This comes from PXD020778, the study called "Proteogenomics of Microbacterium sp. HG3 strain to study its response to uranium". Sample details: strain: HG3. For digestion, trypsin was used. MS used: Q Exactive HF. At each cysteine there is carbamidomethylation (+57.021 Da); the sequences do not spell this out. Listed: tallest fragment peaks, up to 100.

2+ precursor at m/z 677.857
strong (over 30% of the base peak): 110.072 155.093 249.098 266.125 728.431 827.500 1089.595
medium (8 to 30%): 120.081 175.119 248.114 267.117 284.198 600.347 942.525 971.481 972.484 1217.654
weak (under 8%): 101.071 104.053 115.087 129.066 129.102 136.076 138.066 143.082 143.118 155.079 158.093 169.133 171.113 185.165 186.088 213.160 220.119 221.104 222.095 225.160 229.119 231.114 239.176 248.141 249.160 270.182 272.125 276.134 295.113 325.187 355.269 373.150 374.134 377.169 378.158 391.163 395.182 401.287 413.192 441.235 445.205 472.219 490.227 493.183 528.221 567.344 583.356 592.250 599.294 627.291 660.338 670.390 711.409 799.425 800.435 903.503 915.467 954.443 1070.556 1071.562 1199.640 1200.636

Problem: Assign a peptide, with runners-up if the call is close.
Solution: HQFDVPTELIR
Assignment confidence: confident
Not ruled out: n/a

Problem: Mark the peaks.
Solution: imm Q (101.071) | imm H (110.072) | imm F (120.081) | y1-NH3 (158.093) | y1 (175.119) | b2-H2O (248.114) | QF-CO internal (248.141) | b2-NH3 (249.098) | b2 (266.125) | QF internal (276.134) | QFD internal (391.163) | b3-H2O (395.182) | y3 (401.287) | b3 (413.192) | PTEL internal (441.235) | QFDV internal (490.227) | b4 (528.221) | a5 (599.294) | b5 (627.291) | y6-NH3 (711.409) | y6 (728.431) | y7 (827.500) | y8 (942.525) | y9 (1089.595) | y10-H2O (1199.640) | y10-NH3 (1200.636) | y10 (1217.654)
Likely co-fragmented peptide: LGLVGDESPPITR, 2+, precursor 677.37. Ions: b2 (171.113) | b3 (284.198) | y5 (583.356) | y6 (670.390) | y9 (971.481)